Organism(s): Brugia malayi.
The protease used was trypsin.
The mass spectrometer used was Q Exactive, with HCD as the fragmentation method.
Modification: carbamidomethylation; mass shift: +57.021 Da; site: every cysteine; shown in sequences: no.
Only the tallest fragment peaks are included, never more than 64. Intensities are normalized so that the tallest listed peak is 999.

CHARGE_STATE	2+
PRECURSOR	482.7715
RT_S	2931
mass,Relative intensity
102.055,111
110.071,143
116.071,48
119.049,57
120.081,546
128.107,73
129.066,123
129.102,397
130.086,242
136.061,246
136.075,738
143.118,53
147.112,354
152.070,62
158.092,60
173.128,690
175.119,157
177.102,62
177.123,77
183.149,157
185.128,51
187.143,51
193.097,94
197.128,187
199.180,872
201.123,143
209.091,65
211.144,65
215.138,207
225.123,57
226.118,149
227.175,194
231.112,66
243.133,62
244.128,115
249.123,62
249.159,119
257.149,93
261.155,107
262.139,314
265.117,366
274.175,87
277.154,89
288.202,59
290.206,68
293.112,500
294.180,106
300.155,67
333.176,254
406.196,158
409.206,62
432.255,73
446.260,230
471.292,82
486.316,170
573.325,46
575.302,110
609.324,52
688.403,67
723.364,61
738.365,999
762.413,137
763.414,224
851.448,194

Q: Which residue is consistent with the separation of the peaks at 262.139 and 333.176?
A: Observed difference: 71.037. Matching residue: alanine (A). Residue mass: 71.037.

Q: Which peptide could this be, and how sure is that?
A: IIYELADK
Conf.: 99%

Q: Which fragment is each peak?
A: 147.112 y1, 262.139 y2, 333.176 y3, 446.260 y4, 575.302 y5, 738.365 y6, 851.448 y7, 227.175 b2, 129.102 y1-H2O, 130.086 y1-NH3, 244.128 y2-H2O, 199.180 a2, 300.155 internal LAD, 406.196 internal IYE, 102.055 immonium E, 136.075 immonium Y

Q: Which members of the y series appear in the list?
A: y1, y2, y3, y4, y5, y6 and y7.

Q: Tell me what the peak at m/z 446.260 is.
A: For m/z 446.260, the assignment is y4: the last 4 residues (LADK), charge 1+.

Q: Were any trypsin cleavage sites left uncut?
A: Missed sites: 0.

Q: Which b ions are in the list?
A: b2.